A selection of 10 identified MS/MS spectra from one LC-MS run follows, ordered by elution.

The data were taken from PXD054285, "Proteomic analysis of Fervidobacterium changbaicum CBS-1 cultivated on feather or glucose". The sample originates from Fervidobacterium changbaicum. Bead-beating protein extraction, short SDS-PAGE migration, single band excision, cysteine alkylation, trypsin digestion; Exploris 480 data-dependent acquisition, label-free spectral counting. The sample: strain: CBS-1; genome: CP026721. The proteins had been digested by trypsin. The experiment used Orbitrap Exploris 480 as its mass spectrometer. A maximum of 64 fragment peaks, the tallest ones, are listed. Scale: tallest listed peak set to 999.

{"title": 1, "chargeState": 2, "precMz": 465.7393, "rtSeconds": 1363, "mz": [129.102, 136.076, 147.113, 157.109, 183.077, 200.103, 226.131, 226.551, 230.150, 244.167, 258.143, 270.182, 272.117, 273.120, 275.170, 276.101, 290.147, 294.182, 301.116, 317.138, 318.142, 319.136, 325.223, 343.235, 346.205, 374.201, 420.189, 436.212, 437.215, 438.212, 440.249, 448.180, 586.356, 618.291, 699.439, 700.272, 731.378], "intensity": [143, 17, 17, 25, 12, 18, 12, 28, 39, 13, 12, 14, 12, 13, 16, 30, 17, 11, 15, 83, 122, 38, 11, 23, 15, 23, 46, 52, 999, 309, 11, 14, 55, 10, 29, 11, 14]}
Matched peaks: 129.102 [y1-H2O], 147.113 [y1], 183.077 [b2-NH3], 200.103 [b2], 244.167 [y2], 618.291 [y5], 731.378 [y6]
Suggested sequence: AQIEMNPK (confidence 90%)

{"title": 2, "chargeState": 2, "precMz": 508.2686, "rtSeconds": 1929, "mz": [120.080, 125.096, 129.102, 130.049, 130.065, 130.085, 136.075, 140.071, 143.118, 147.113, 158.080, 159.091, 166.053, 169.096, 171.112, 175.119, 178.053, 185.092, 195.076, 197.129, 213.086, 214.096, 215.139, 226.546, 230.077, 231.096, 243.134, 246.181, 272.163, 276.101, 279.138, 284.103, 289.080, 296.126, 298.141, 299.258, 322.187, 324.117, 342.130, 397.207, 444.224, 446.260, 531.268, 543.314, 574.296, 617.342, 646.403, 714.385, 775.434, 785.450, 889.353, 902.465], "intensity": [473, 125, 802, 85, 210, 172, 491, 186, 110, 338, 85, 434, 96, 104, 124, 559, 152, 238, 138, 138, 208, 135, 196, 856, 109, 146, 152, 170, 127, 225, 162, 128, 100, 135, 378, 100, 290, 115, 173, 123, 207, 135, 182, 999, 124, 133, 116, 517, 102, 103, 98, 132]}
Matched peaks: 129.102 [y1-H2O], 130.085 [y1-NH3], 147.113 [y1], 213.086 [b2-H2O], 231.096 [b2], 246.181 [y2], 272.163 [y5++], 298.141 [int PAE], 342.130 [b3-H2O], 397.207 [int PAEV], 446.260 [y4], 543.314 [y5]
Suggested sequence: ETEIPAEVK (confidence 99%)

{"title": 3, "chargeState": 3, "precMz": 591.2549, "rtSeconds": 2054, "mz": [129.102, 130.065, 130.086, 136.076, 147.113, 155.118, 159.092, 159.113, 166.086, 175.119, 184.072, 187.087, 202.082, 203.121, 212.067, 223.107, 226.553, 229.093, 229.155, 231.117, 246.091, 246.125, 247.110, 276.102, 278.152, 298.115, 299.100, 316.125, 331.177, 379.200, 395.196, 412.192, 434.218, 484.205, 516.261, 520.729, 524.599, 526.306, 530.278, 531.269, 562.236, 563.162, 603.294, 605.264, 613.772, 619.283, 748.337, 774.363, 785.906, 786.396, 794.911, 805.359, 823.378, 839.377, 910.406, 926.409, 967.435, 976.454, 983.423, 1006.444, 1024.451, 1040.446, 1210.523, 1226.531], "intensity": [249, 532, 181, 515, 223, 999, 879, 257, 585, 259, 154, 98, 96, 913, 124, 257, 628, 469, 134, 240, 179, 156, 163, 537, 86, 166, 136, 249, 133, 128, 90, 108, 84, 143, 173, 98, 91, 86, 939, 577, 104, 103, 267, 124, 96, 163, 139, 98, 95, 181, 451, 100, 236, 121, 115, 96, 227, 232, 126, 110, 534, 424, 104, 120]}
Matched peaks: 129.102 [y1-H2O], 130.086 [y1-NH3], 136.076 [imm(Y)], 147.113 [y1], 159.092 [imm(W)], 184.072 [int GGS-H2O], 202.082 [int GGS], 247.110 [b2], 278.152 [y2], 298.115 [int NNS-H2O], 316.125 [int NNS], 379.200 [y3], 412.192 [y7++], 516.261 [y4], 562.236 [b5], 603.294 [y5], 748.337 [y6-H2O], 805.359 [y7-H2O], 823.378 [y7], 910.406 [y8], 967.435 [y9], 1006.444 [y10-H2O], 1024.451 [y10], 1210.523 [y11]
Suggested sequence: VM[Oxidation]NNSWGGSGYSHTMK (confidence 90%); VMNNSW[Oxidation]GGSGYSHTMK (confidence 5%)

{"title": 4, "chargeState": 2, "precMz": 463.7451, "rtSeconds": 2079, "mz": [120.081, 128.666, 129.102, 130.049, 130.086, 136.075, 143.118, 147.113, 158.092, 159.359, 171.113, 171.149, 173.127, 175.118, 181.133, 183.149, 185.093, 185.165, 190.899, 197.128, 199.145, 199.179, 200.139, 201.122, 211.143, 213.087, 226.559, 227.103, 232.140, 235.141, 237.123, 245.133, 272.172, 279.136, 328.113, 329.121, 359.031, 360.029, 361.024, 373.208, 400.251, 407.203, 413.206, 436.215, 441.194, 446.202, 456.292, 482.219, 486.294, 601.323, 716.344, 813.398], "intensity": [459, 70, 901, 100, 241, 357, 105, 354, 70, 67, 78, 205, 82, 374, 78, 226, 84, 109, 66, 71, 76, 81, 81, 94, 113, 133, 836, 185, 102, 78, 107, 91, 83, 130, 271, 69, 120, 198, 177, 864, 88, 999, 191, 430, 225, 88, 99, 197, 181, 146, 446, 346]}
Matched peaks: 129.102 [y1-H2O], 130.086 [y1-NH3], 147.113 [y1], 183.149 [a2], 211.143 [b2], 328.113 [int PDD], 373.208 [y3], 407.203 [y7++], 413.206 [a4], 441.194 [b4], 486.294 [y4], 601.323 [y5], 716.344 [y6], 813.398 [y7]
Suggested sequence: LPDDIPEK (confidence 99%)

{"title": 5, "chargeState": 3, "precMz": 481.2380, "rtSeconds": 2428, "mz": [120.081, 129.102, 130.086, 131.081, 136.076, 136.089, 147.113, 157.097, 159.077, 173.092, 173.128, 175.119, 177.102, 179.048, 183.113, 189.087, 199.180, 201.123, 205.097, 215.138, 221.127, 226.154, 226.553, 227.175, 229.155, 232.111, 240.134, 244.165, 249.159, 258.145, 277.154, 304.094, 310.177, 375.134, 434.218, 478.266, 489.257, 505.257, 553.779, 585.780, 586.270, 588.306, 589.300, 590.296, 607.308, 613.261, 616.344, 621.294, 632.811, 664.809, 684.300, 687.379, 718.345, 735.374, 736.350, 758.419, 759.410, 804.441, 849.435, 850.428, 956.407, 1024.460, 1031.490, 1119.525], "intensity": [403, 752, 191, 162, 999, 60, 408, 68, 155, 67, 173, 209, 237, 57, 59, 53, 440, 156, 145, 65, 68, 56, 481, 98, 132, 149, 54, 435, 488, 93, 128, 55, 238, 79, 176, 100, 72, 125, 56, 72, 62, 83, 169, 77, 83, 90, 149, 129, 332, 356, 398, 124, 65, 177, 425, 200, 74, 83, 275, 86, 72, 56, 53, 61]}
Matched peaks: 129.102 [y1-H2O], 130.086 [y1-NH3], 136.076 [imm(Y)], 147.113 [y1], 173.128 [a2], 183.113 [b2-H2O], 201.123 [b2], 244.165 [a3], 258.145 [y2-H2O], 553.779 [y9-CH4SO++], 585.780 [y9++], 621.294 [y10++], 632.811 [y11-CH4SO++], 664.809 [y11++]
Suggested sequence: ISAEGLREM[Oxidation]YEK (confidence 90%)
Probable second peptide in the scan: ILEEYAPK/2 at m/z 481.76, with 227.175 [b2], 478.266 [y4], 607.308 [y5], 736.350 [y6], 849.435 [y7]

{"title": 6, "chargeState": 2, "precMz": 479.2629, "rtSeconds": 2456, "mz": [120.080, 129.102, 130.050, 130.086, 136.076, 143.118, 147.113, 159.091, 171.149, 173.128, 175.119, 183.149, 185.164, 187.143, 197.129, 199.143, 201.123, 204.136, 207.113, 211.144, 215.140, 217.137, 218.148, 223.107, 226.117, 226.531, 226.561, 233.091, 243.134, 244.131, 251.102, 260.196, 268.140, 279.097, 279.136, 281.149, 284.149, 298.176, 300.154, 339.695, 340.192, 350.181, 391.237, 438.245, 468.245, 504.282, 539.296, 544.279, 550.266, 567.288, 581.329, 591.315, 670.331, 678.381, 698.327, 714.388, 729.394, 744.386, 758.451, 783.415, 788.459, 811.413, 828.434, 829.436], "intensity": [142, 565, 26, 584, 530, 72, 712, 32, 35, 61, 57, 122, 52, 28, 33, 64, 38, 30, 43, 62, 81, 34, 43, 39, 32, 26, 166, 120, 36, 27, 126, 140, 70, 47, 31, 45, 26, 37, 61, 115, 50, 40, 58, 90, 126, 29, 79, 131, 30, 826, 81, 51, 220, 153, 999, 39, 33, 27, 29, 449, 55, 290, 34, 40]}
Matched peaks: 129.102 [y1-H2O], 130.086 [y1-NH3], 147.113 [y1], 260.196 [y2], 268.140 [b2], 284.149 [b5++], 300.154 [int VAE], 350.181 [b3-NH3], 391.237 [y3], 438.245 [b4], 539.296 [a5], 550.266 [b5-NH3], 567.288 [b5], 591.315 [y5], 670.331 [a6], 698.327 [b6], 783.415 [a7], 811.413 [b7]
Suggested sequence: [Gln->pyro-Glu]-QRVAEMIK (confidence 99%)

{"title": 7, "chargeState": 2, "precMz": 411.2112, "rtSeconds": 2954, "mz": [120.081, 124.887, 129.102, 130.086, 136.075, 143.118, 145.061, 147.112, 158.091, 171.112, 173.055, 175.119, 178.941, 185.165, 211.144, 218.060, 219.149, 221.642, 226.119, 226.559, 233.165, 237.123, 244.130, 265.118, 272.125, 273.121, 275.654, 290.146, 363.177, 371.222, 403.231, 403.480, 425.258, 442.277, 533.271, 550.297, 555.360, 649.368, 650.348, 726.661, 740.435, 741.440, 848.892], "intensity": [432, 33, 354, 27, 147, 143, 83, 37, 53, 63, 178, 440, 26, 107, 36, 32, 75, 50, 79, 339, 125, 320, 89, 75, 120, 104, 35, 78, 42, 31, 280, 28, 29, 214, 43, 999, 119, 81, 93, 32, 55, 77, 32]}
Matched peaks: 120.081 [imm(F)], 145.061 [a2], 158.091 [y1-NH3], 173.055 [b2], 175.119 [y1], 244.130 [a3], 272.125 [b3], 273.121 [y2-NH3], 275.654 [y4++], 290.146 [y2], 403.231 [y3], 533.271 [y4-NH3], 550.297 [y4], 649.368 [y5]
Suggested sequence: DGVFLDR (confidence 98%)

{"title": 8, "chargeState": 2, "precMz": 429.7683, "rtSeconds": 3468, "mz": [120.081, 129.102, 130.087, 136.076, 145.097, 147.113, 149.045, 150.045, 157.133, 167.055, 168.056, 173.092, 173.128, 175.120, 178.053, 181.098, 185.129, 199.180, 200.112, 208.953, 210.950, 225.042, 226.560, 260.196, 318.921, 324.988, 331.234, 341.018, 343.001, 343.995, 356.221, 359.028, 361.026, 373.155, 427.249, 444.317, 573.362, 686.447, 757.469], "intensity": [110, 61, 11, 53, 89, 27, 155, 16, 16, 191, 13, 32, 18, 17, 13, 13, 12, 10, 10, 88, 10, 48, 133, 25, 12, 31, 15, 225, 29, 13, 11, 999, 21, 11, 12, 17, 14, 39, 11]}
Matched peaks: 129.102 [y1-H2O], 130.087 [y1-NH3], 145.097 [a2], 147.113 [y1], 173.092 [b2], 260.196 [y2], 331.234 [y3], 444.317 [y4], 573.362 [y5], 686.447 [y6]
Suggested sequence: TALELALK (confidence 90%)

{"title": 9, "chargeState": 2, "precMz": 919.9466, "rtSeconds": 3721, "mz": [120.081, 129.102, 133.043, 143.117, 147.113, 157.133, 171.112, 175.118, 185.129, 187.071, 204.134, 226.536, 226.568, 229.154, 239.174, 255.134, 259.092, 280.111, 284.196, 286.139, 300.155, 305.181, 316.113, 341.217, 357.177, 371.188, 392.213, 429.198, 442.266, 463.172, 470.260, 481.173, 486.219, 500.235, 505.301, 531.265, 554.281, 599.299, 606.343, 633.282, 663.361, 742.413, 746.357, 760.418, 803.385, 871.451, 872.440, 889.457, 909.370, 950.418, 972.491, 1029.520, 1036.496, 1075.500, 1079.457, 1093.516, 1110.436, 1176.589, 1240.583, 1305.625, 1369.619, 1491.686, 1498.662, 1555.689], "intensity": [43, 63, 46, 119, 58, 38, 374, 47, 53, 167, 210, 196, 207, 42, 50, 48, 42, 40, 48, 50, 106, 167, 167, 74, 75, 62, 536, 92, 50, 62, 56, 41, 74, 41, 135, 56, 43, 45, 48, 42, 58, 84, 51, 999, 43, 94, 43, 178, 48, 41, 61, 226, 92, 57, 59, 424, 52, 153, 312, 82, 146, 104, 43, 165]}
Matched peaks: 120.081 [imm(F)], 129.102 [y1-H2O], 143.117 [a2], 147.113 [y1], 157.133 [int AI-CO], 171.112 [b2], 185.129 [int AI], 187.071 [int GE], 204.134 [y2], 259.092 [int EE], 284.196 [b3], 300.155 [int IGE], 305.181 [y3], 316.113 [int GEE], 341.217 [b4], 371.188 [int AIGE], 392.213 [y4], 429.198 [int IGEE], 442.266 [a5], 470.260 [b5], 481.173 [int EFGM[Oxidation]], 505.301 [y5], 599.299 [b6], 606.343 [y6], 663.361 [y7], 742.413 [y8-H2O], 760.418 [y8], 803.385 [b8], 871.451 [y9-H2O], 872.440 [y9-NH3], 889.457 [y9], 950.418 [b9], 972.491 [y10-CH4SO], 1029.520 [y11-CH4SO], 1036.496 [y10], 1075.500 [y11-H2O], 1079.457 [b10], 1093.516 [y11], 1176.589 [y12-CH4SO], 1240.583 [y12], 1305.625 [y13-CH4SO], 1369.619 [y13], 1491.686 [y15-CH4SO], 1498.662 [y14], 1555.689 [y15]
Suggested sequence: VAIGEEFGM[Oxidation]EPGTISTGK (confidence 99%)

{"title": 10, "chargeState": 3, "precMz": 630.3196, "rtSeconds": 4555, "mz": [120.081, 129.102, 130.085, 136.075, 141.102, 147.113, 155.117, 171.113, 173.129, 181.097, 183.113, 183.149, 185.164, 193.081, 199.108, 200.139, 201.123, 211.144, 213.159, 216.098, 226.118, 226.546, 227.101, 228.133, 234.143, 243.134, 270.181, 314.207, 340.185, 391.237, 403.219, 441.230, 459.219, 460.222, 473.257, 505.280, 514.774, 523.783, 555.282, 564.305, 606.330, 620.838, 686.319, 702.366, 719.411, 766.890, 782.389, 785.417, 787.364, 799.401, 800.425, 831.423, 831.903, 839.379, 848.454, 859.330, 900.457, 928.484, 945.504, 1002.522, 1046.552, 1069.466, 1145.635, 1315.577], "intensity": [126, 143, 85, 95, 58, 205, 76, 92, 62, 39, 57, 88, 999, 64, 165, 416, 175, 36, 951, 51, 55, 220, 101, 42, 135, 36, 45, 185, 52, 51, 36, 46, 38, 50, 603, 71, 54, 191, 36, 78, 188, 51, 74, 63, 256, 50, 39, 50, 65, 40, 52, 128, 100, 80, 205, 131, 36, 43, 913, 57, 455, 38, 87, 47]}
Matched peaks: 120.081 [imm(F)], 129.102 [y1-H2O], 130.085 [y1-NH3], 136.075 [imm(Y)], 147.113 [y1], 200.139 [a2], 201.123 [y4-NH3++], 228.133 [b2], 234.143 [y2], 555.282 [y10-H2O++], 564.305 [y10++], 620.838 [y11++], 702.366 [y12++], 766.890 [y13++], 785.417 [y7], 831.423 [y14++], 900.457 [y8]
Suggested sequence: NIEEYIARDGYFALSK (confidence 99%)